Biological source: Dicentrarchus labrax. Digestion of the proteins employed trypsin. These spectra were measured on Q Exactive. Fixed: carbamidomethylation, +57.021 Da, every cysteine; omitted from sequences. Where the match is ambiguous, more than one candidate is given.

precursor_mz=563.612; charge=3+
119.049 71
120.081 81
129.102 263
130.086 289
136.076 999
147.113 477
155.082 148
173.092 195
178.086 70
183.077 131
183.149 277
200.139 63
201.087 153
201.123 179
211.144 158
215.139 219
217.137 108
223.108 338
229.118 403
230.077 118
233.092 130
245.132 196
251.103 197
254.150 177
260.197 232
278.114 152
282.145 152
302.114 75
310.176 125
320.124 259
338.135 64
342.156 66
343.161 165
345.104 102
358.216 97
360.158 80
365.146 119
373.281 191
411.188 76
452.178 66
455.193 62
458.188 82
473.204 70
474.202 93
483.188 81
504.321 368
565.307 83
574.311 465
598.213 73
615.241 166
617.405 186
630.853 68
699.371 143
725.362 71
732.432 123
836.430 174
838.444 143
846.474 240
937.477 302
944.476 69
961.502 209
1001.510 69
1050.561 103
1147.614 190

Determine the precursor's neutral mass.
In daltons, 1687.814, from (m/z − 1.00728) × 3.

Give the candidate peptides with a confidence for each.
1) YSSYNIDNDIMLIK (99%)

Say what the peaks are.
immonium Y	136.076
y1	147.113
int. ID	229.118
y4	504.321
a2	223.108
y1-NH3	130.086
y1-H2O	129.102
b3-H2O	320.124
y7	846.474
y2	260.197
y8	961.502
b2	251.103
int. IM	245.132
y3	373.281
y5	617.405
int. ID-CO	201.123
b5	615.241
int. NID	343.161
int. YN	278.114
b2-H2O	233.092
y6	732.432
int. SYN	365.146
int. DN	230.077
int. IM-CO	217.137
int. DND	345.104
int. IML	358.216
int. NDIM	474.202
int. IDND	458.188
b4-H2O	483.188
int. DIM	360.158
b5-NH3	598.213
y8-NH3	944.476
int. SSYN	452.178
b3	338.135
Likely also present: EAVELPLTHFELYK, 3+, precursor 563.64. Ions: b2 201.087, y2 310.176, y5 699.371, y6 836.430, y7 937.477, y8 1050.561, y9 1147.614